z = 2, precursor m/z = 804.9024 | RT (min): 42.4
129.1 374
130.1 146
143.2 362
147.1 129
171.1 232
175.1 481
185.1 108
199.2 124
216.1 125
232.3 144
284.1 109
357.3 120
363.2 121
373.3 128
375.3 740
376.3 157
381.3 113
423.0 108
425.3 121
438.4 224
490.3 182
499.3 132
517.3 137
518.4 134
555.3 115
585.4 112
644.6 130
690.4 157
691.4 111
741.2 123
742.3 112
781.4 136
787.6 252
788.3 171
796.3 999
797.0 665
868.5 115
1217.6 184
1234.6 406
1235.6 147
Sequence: QSFATIRDEADLSR
How sure: 0.99
Formula: C67H109N21O25
Theoretical neutral mass: 1607.7903 Da
Precursor mass error: -0.1 ppm
Share of listed intensity explained: 50%
Bond coverage: 7 of 13
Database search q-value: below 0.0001
Fragment annotation:
796.3,parent-H2O^2
375.3,y3
175.1,y1
1234.6,b11
1217.6,b11-NH3
490.3,y4
788.3,y7-NH3
690.4,y6
376.3,y3 iso1
1235.6,b11 iso1
517.3,b5-H2O
216.1,b2
199.2,b2-NH3
741.2,y13^2
363.2,b3
357.3,y3-H2O

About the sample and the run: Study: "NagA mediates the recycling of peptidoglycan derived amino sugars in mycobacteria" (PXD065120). The specimen is from Mycolicibacterium smegmatis. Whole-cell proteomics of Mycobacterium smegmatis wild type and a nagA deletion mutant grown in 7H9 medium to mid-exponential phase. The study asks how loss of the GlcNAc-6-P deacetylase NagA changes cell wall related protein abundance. Conditions of this sample: material: whole cells; medium: Middlebrook 7H9; time: mid-exponential phase (OD600 0.8); genotype: wild type. The peptides result from digestion with trypsin. The data come from Orbitrap Fusion. MS2 resolution: low (0.5 m/z tolerance).